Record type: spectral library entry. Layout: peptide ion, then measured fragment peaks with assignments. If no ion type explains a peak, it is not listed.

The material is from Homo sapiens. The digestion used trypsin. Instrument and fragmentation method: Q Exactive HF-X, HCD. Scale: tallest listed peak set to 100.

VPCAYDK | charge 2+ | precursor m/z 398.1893
696.301(14) "y_6"
599.251(16) "y_5"
496.238(6) "y_4"
425.203(5) "y_3"
348.654(64) "y_6++"
279.096(3) "YD internal"
272.106(7) "PCA internal"
262.139(8) "y_2"
201.068(8) "PC internal"
197.128(4) "b_2"
173.075(6) "PC-CO internal"
169.133(8) "a_2"
147.113(26) "y_1"
136.076(27) "immonium Y"
130.086(13) "y_1-NH3"
129.102(34) "y_1-H2O"
88.040(6) "immonium D"
84.081(21) "immonium K-NH3"
72.081(100) "immonium V"
70.066(64) "immonium P"
Estimated probability: 99%

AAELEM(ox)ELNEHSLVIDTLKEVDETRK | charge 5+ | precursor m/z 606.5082
876.440(100) "y_7"
873.485(39) "y_15++"
839.097(57) "y_21+++"
790.077(69) "y_20+++"
773.919(34) "y_13++ isotope"
773.421(30) "y_13++"
747.402(76) "y_6"
747.068(42) "y_19+++"
723.893(72) "y_12++"
709.374(68) "y_18+++"
667.358(74) "y_11++"
648.332(31) "y_5"
609.835(34) "y_10++"
533.310(86) "y_4"
272.124(85) "b_3"
Estimated probability: 99%